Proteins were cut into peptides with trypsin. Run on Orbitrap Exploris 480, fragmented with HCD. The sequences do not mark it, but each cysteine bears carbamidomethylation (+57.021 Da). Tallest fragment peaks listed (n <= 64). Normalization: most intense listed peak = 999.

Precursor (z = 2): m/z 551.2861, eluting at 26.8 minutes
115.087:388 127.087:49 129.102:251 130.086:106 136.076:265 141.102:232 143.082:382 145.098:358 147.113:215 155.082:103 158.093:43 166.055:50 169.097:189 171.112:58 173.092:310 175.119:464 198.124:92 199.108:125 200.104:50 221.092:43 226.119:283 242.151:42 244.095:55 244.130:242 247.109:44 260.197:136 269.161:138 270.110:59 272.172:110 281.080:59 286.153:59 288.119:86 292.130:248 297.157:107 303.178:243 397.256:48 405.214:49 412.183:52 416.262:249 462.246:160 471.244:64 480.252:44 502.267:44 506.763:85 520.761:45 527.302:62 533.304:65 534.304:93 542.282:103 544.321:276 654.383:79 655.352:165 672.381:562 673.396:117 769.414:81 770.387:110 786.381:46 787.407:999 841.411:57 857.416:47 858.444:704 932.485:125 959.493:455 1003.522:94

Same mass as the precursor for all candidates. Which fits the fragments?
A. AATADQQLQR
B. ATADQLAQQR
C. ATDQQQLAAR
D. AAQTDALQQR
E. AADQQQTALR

AATADQQLQR, listed as A.

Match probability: 99%
Peaks accounted for: a2 115.09, b2 143.08, int AT-CO 145.10, int AT-H2O 155.08, y1-NH3 158.09, int AT 173.09, y1 175.12, b3-H2O 226.12, int QL 242.15, int DQ 244.10, b3 244.13, int TAD-H2O 270.11, y2-NH3 286.15, int TAD 288.12, b4-H2O 297.16, y2 303.18, b5-H2O 412.18, y3 416.26, y8-H2O 2+ 471.24, y8 2+ 480.25, y9-H2O 2+ 506.76, p-H2O 2+ 542.28, y4 544.32, y5-NH3 655.35, y5 672.38, y6-NH3 770.39, y6 787.41, y7-NH3 841.41, y7 858.44, y8 959.49